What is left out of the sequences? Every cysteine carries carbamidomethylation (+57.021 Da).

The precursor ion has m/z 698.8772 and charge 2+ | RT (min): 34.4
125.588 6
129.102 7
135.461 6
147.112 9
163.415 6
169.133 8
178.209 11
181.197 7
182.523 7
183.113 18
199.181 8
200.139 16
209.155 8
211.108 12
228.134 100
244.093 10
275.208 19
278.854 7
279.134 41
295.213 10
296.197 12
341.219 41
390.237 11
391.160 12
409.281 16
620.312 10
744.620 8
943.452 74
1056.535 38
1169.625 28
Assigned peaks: b2+ at 228.13, y7+ at 943.45, b3+ at 341.22, y8+ at 1056.54, y9+ at 1169.63, y2+ at 275.21, a2+ at 200.14, b2-NH3+ at 211.11, internal-NEF at 391.16, y3+ at 390.24, internal-NE at 244.09, y1+ at 147.11, y1-H2O+ at 129.10
Interpretation: LNLINEFYDKK
Probability: 0.99
Modified residues: none; Precursor error: +0.0 ppm; Cleavages seen: 6 of 10; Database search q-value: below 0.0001; Protein match: Uncharacterized protein (Fjoh_2068, A5FI74); Position in protein: 502-512; Neutral mass: 1395.740 Da; Order taken from the database: L1-N2, N5-Y8

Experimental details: The sample was obtained from Flavobacterium johnsoniae UW101. Recorded for this sample: strain: UW101; extract: SDS-PAGE gel bands, trypsin digest. The enzyme used for digestion was trypsin. The mass spectrometer used for acquisition was Orbitrap Fusion Lumos.